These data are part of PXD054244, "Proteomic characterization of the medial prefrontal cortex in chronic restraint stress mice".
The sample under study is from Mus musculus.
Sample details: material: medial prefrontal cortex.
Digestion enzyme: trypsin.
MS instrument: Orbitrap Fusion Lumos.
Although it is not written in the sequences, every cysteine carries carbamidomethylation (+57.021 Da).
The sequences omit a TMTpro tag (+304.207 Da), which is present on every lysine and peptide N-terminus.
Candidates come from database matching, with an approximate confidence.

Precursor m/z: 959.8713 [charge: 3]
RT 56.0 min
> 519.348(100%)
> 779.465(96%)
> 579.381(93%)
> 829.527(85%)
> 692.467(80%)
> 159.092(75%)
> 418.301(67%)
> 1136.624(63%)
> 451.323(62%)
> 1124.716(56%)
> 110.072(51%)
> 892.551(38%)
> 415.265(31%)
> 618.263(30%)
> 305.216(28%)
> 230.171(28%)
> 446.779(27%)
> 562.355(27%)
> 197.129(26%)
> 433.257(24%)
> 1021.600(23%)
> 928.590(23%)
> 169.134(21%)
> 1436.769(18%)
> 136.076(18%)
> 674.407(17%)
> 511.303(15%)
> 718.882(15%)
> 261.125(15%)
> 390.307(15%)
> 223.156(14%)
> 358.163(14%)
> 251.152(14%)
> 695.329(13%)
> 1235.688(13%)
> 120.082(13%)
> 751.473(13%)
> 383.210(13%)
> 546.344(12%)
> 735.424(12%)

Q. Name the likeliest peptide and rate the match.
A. LTPYLEDVSGGMWPVVHIQK
Estimated confidence: 0.99
Next best: none close

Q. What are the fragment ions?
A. 451.323 [y1], 579.381 [y2], 692.467 [y3], 829.527 [y4], 415.265 [y4++], 928.590 [y5], 1124.716 [y7], 418.301 [b1], 519.348 [b2], 779.465 [b4], 892.551 [b5], 1021.600 [b6], 1136.624 [b7], 1235.688 [b8], 1436.769 [b11], 562.355 [y2-NH3], 390.307 [a1], 751.473 [a4], 169.134 [internal PV-CO], 197.129 [internal PV], 223.156 [internal HI-CO], 251.152 [internal HI], 261.125 [internal PY], 358.163 [internal LED], 383.210 [internal WPV], 433.257 [internal PVVH], 546.344 [internal PVVHI], 110.072 [Imm-H], 136.076 [Imm-Y], 159.092 [Imm-W], 305.216 [whole tag]

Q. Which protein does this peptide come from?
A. HECT domain E3 ubiquitin protein ligase 4 (Hectd4, E9Q2E4), residues 2524 to 2543.

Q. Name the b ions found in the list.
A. b1, b2, b4, b5, b6, b7, b8 and b11.